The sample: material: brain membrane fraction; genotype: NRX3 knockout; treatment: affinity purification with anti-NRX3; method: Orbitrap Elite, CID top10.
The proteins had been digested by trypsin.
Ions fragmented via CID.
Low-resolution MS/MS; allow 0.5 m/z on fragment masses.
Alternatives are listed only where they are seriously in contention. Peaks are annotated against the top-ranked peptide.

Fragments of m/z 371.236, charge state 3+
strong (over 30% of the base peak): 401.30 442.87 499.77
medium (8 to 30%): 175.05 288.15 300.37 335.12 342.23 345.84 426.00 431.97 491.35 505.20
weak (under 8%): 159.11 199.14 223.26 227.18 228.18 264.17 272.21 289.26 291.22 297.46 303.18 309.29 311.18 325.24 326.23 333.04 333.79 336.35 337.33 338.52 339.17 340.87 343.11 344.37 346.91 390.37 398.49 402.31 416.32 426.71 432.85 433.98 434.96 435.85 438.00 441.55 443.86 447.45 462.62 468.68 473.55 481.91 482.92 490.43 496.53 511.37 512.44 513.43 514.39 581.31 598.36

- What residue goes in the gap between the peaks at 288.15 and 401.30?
  A residue mass of 113.08, that of leucine or isoleucine (L/I), matches the observed gap of 113.15.

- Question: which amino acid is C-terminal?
  Arginine (R).

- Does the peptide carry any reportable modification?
  No modifications to list.

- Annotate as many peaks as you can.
  y1+ (175.05), b2+ (228.18), y2+ (288.15), y3+ (401.30), y3+ isotope (402.31), y7++ (442.87), y8++ (499.77), y4+ (514.39), b5+ (598.36)

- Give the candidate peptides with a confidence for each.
  INKQNLILR
Confidence: 0.99